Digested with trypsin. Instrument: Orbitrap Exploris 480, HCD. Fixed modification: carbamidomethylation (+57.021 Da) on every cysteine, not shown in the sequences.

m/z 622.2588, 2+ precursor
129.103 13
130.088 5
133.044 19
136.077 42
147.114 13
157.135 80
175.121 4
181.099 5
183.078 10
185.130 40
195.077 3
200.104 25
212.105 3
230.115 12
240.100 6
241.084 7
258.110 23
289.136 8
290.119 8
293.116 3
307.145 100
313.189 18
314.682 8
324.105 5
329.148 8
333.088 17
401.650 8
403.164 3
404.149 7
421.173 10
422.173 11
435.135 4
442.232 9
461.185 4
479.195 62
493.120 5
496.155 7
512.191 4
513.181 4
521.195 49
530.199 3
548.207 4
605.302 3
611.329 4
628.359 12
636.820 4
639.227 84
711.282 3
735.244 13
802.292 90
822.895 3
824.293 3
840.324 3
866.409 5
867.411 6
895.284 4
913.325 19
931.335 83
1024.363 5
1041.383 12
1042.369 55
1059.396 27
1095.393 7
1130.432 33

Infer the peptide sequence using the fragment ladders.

The precursor's neutral mass is 1242.503 Da, given m/z 622.2588 and charge 2+.

y series (read from the C-terminus; start 19.018, water plus a proton):
y1 147.114: +128.096 = K
y2 307.145: +160.031 = C(+57.02)
y3 422.173: +115.028 = D
y4 479.195: +57.022 = G
y5 639.227: +160.032 = C(+57.02)
y6 802.292: +163.065 = Y
y7 931.335: +129.043 = E
y8 1059.396: +128.061 = Q
y9 1130.432: +71.036 = A
The whole peptide (MH+) lies 113.08 above the last y ion, matching L/I

Reading the b ions from the N-terminus, with a proton (1.007) as the start:
b2 185.130: +184.123 = a gap consistent with A + L/I
b3 313.189: +128.059 = Q
b4 442.232: +129.043 = E
b5 605.302: +163.070 = Y

The peptide LAQEYCGDCK is the match, with a theoretical mass of 1242.501 Da. The masses do not tell L from I, so that choice is not read from the ladders.

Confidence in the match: very strong, 99%
Assignments: 147.11 -> y(1), 307.15 -> y(2), 422.17 -> y(3), 479.20 -> y(4), 639.23 -> y(5), 802.29 -> y(6), 401.65 -> y(6)²⁺, 931.34 -> y(7), 1059.40 -> y(8), 530.20 -> y(8)²⁺, 1130.43 -> y(9), 185.13 -> b(2), 313.19 -> b(3), 442.23 -> b(4), 605.30 -> b(5), 129.10 -> y(1)-H2O, 130.09 -> y(1)-NH3, 289.14 -> y(2)-H2O, 290.12 -> y(2)-NH3, 461.19 -> y(4)-H2O, 913.33 -> y(7)-H2O, 1041.38 -> y(8)-H2O, 1042.37 -> y(8)-NH3, 521.20 -> y(8)-H2O²⁺, 157.14 -> a(2), 200.10 -> int(AQ), 230.12 -> int(QE-CO), 240.10 -> int(QE-H2O), 258.11 -> int(QE), 293.12 -> int(EY), 324.11 -> int(YC), 329.15 -> int(AQE), 333.09 -> int(CGD), 403.16 -> int(QEY-H2O), 421.17 -> int(QEY), 493.12 -> int(CGDC), 496.16 -> int(YCGD), 133.04 -> C(cam) immonium, 136.08 -> Y immonium